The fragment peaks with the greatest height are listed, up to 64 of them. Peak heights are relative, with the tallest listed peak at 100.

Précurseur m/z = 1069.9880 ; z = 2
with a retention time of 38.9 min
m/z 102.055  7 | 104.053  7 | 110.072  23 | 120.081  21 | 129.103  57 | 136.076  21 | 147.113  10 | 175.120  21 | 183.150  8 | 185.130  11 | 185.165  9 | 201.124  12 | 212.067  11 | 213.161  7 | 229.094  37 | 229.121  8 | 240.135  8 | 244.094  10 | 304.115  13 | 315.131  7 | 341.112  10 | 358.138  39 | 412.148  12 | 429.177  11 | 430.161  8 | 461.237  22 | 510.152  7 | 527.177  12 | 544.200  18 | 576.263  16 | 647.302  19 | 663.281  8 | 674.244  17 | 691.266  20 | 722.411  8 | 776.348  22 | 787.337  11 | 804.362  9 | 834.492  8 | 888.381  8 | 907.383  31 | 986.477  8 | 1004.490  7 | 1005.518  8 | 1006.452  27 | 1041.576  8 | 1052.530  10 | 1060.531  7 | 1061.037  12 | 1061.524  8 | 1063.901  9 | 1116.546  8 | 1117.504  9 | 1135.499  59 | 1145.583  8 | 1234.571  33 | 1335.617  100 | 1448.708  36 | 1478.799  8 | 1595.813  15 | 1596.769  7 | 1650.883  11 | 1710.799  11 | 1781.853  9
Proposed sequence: NNEADFITVEVMEADGGEKA (confident, 99%)
Formula: C89H139N23O36S
Monoisotopic mass: 2137.9474 Da
Error: +6.6 ppm
Bond coverage: 14 of 19
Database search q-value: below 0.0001
Protein match: Ferrous iron transport protein A, putative (DVU_2572, Q728N1)
Location: 67-86
Protein's organism: Nitratidesulfovibrio vulgaris
Order not fixed by the main ion series: G16-A20
Fragment matches:
  461.237 y5
  576.263 y6
  647.302 y7
  776.348 y8
  907.383 y9
  1006.452 y10
  1135.499 y11
  1234.571 y12
  1335.617 y13
  1448.708 y14
  1710.799 y16
  1781.853 y17
  229.094 b2
  358.138 b3
  429.177 b4
  544.200 b5
  691.266 b6
  804.362 b7
  1004.490 b9
  201.124 y2-NH3
  1117.504 y11-H2O
  212.067 b2-NH3
  341.112 b3-NH3
  412.148 b4-NH3
  527.177 b5-NH3
  674.244 b6-NH3
  787.337 b7-NH3
  888.381 b8-NH3
  986.477 b9-H2O
  663.281 a6
  229.121 int VE
  244.094 int NE
  315.131 int NEA
  430.161 int NEAD
  102.055 imm(E)
  104.053 imm(M)
  120.081 imm(F)

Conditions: The study covers Nitratidesulfovibrio vulgaris str. Hildenborough and Methanococcus maripaludis S2. The sample: material: whole cells; medium: CCMA medium, anaerobic, 37 °C; time: stationary phase. The protease here was trypsin. Instrument: Orbitrap Exploris 480; fragmentation: HCD.